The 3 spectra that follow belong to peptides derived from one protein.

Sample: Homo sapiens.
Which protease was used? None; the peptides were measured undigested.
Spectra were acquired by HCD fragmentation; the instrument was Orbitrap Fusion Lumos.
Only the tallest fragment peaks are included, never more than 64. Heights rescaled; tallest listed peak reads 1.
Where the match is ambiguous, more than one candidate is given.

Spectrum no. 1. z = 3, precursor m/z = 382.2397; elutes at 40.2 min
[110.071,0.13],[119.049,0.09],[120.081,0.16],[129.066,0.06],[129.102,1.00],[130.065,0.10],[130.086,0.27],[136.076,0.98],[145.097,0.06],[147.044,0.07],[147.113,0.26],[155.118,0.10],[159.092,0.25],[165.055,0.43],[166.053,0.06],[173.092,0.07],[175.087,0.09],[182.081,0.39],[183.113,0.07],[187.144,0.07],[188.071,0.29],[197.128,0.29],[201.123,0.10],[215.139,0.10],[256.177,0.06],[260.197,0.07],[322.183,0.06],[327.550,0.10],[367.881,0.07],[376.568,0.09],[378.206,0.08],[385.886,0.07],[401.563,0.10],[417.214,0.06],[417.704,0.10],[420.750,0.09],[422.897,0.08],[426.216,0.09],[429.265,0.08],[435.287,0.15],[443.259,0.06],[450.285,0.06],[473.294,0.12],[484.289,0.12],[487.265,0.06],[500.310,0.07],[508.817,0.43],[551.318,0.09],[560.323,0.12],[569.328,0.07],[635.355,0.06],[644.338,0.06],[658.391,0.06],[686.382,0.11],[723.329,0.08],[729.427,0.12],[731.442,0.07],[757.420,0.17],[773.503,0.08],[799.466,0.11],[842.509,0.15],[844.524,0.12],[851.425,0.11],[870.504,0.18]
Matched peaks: y1-18 129.102 | y1-17 130.086 | y1 147.113 | b2-17 183.113 | y3^2 187.144 | y2 260.197 | precursor-17^3 376.568 | b7-17^2 378.206 | b8^2 443.259 | y8^2 473.294 | y6 731.442 | y7 844.524
Peptide: KATLDRSLLK (firm, 99%)

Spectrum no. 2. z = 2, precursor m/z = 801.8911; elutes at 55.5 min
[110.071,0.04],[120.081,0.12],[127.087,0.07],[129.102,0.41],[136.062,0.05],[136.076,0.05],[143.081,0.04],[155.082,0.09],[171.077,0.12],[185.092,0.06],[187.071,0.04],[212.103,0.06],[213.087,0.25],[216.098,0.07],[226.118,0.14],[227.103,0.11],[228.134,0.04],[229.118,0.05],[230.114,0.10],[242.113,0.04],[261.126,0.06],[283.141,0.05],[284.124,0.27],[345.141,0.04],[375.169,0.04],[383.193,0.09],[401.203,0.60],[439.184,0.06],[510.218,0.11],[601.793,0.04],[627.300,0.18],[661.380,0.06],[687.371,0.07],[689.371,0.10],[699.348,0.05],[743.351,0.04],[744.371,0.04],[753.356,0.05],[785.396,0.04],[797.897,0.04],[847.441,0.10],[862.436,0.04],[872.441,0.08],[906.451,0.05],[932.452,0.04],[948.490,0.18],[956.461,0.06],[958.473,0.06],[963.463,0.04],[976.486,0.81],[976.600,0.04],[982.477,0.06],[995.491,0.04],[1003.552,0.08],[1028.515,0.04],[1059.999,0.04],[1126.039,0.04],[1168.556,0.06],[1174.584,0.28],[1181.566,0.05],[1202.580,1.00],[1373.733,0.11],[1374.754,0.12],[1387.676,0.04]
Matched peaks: imm(F) 120.081 | PD-28 internal 185.092 | DA internal 187.071 | PD internal 213.087 | b2 216.098 | EP internal 227.103 | PDA internal 284.124 | y4-18 383.193 | y4 401.203 | PEPD internal 439.184 | PEPDA internal 510.218 | b11^2 601.793 | y6 627.300 | a6 661.380 | b6 689.371 | b14^2 743.351 | b8 847.441 | a9 948.490 | b9-18 958.473 | b9 976.486 | a11 1174.584 | b11 1202.580 | y13 1387.676
Peptide: SQGRFLGTEPEPDAV (firm, 99%)

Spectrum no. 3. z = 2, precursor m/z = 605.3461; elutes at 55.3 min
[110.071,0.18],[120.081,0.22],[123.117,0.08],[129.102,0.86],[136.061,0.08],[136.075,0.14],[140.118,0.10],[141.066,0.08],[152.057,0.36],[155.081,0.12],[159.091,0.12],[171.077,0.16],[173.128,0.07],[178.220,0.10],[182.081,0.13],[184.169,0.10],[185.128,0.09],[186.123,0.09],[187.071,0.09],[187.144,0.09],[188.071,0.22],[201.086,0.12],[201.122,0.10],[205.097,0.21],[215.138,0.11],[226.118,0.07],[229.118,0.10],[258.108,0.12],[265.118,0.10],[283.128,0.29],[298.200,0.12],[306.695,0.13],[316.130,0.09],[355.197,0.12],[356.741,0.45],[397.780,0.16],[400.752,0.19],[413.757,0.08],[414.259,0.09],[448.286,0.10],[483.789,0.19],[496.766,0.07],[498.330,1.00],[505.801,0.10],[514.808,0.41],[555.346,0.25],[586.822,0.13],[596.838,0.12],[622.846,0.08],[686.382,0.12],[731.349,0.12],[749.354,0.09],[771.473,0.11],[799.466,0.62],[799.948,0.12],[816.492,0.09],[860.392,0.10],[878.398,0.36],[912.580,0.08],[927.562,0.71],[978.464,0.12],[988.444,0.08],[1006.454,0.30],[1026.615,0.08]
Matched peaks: imm(Y) 136.075 | y1 182.081 | a2 187.144 | b2 215.138 | y2-18 265.118 | y2 283.128 | b9-18^2 505.801 | b9^2 514.808 | b6 686.382 | a7 771.473 | b7 799.466 | b8 927.562
Peptide: TLDRSLLKTY (firm, 98%)

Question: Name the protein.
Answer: Thiosulfate sulfurtransferase (TST, Q16762).

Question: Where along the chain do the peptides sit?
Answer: KATLDRSLLK (154-163), TLDRSLLKTY (156-165), SQGRFLGTEPEPDAV (184-198).

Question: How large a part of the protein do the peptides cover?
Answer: 27 of 297 amino acid residues (9%).